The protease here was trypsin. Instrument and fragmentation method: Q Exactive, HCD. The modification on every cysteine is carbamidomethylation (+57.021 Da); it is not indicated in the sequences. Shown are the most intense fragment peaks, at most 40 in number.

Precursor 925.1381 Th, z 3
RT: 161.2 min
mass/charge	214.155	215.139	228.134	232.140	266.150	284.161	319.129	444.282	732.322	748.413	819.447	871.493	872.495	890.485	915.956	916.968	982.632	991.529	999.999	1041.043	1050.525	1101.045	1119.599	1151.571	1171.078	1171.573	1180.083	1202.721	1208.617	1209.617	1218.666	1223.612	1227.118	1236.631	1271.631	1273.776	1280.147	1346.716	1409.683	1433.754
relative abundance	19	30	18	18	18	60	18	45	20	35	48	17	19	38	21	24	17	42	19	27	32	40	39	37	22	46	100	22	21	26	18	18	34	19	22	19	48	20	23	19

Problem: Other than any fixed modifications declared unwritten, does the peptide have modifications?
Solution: No.

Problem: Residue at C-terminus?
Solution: That is arginine (R).

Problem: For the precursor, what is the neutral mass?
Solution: Using (m/z − 1.00728) × 3, the mass is 2772.392 Da.

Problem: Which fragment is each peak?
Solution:
215.139: b2
228.134: internal VQ
232.140: y2
284.161: b3-H2O
748.413: y7
819.447: y8
890.485: y9
991.529: y10
999.999: y19²⁺
1050.525: y20²⁺
1101.045: y21²⁺
1119.599: y11
1151.571: y22²⁺
1171.078: y23-H2O²⁺
1171.573: y23-NH3²⁺
1180.083: y23²⁺
1218.666: y12
1236.631: y24²⁺
1271.631: b25²⁺
1280.147: y25²⁺
1346.716: y14
1409.683: b13-H2O

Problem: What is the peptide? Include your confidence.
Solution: ITSLGTTTNWTNHGAVQTAAGNFVVGR 0.99

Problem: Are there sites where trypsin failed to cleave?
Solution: Missed cleavages: none.

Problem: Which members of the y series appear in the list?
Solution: y2, y7, y8, y9, y10, y11, y12, y14, y19, y20, y21, y22, y23, y24 and y25.